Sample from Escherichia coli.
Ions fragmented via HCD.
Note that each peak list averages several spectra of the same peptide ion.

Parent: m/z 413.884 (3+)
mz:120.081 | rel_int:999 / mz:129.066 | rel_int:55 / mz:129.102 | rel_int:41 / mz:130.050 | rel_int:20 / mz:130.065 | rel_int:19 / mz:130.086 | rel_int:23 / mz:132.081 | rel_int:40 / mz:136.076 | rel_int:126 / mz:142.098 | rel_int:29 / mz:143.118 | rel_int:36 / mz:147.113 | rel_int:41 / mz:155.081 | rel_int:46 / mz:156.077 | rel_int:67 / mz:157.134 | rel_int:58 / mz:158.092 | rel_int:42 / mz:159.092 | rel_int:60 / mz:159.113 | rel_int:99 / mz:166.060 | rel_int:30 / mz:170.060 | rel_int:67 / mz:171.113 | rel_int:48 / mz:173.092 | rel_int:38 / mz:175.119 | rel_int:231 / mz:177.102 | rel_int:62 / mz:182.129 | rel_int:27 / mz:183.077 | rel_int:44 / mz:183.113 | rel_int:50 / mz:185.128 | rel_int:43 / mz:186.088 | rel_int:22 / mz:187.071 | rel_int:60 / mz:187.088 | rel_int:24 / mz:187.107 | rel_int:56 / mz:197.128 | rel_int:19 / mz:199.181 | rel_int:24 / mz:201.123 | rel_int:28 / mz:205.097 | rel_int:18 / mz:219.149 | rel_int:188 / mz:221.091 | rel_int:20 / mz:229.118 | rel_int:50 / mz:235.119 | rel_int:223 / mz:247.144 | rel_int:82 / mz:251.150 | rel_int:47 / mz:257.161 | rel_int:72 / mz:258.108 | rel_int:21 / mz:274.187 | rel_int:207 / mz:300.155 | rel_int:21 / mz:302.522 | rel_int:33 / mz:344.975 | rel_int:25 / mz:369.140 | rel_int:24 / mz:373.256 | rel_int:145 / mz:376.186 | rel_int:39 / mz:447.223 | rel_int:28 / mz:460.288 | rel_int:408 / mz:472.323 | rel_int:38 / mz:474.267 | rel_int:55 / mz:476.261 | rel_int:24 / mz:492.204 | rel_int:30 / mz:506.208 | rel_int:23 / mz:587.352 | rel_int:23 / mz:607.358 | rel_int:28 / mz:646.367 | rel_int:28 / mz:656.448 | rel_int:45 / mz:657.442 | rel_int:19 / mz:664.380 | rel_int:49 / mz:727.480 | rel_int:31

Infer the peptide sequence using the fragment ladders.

The precursor appears at m/z 413.884 with charge 3+; its neutral mass is 1238.630 Da.

y series, read from the C-terminus, beginning at water plus a proton (19.018):
y1 175.119: +156.101 = R
y2 274.187: +99.068 = V
y3 373.256: +99.069 = V
y4 460.288: +87.032 = S
y5 607.358: +147.070 = F
y6 664.380: +57.022 = G
From the final y ion to the full peptide (MH+): 575.26 = a stretch that the mass alone does not identify

b-ion series, N-terminus onward, starting at 1.007 (a proton):
b2 247.144: +246.137 = a mass that would fit F + V
b3 376.186: +129.042 = E
b4 447.223: +71.037 = A

The complement of y 664.380 lies 129.04 from b 447.223: E

That gives [gap 246.137]EAEGFSVVR; these steps do not settle the rest.

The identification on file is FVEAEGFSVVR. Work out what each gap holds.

246.137: FV, 246.137 by calculation
Calculated mass 1238.630 Da; observed 1238.630 Da.

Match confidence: 99%
Peaks accounted for:
ion	m/z
immonium F	120.081
y1-NH3	158.092
int(SV-CO)	159.113
y1	175.119
int(GF-CO)	177.102
int(EG)	187.071
int(SV)	187.107
int(VE-CO)	201.123
int(GF)	205.097
a2	219.149
int(VE)	229.118
b2	247.144
y2-NH3	257.161
int(AEG)	258.108
y2	274.187
int(VEA)	300.155
y3	373.256
b3	376.186
b4	447.223
y4	460.288
y5	607.358
y6-H2O	646.367
y6	664.380